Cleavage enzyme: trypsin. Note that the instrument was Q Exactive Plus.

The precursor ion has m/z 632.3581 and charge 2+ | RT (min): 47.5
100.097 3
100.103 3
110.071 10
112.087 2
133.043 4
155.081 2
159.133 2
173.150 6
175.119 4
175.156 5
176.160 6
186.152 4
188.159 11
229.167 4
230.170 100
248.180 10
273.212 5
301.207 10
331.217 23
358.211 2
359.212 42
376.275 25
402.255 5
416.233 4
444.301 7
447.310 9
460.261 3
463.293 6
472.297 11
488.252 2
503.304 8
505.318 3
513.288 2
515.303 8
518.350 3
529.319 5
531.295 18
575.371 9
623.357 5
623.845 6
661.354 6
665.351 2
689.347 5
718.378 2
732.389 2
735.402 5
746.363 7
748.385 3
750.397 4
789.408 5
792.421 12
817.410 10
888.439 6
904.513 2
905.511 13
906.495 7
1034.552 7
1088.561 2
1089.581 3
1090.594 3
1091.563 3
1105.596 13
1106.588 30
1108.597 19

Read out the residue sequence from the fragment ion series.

Precursor m/z 632.3581, charge 2+, neutral mass 1262.702 Da.

y series read C-terminus first; origin at water plus a proton (19.018):
y1 376.275: +357.257 = K(+229.16)
y2 447.310: +71.035 = A
y3 518.350: +71.040 = A
y4 575.371: +57.021 = G
y5 735.402: +160.031 = C(+57.02)
y6 792.421: +57.019 = G
y7 905.511: +113.090 = L/I
How far from the last y ion to MH+? 358.20 = E with the terminal +229.16

Here is the b series, read from the N-terminus and starting from a proton (1.007):
b1 359.212: +358.205 = E with the terminal +229.16
b2 472.297: +113.085 = L/I
b3 529.319: +57.022 = G
b4 689.347: +160.028 = C(+57.02)
b5 746.363: +57.016 = G
b6 817.410: +71.047 = A
b7 888.439: +71.029 = A
Remainder from the last b ion to MH+ minus water: 357.26 = K(+229.16)

The matching peptide is [TMT6plex]-ELGC[Carbamidomethyl]GAAK[TMT6plex]; 1262.706 Da is its calculated mass. The masses do not tell L from I, so that choice is not read from the ladders.

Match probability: 0.99
Peak identities: 133.043 is C(cam) immonium, 230.170 is tag ion, 331.217 is a(1), 359.212 is b(1), 376.275 is y(1), 444.301 is a(2), 447.310 is y(2), 472.297 is b(2), 518.350 is y(3), 529.319 is b(3), 575.371 is y(4), 623.357 is parent-H2O(2+), 623.845 is parent-NH3(2+), 661.354 is a(4), 689.347 is b(4), 718.378 is y(5)-NH3, 735.402 is y(5), 746.363 is b(5), 789.408 is a(6), 792.421 is y(6), 817.410 is b(6), 888.439 is b(7), 905.511 is y(7)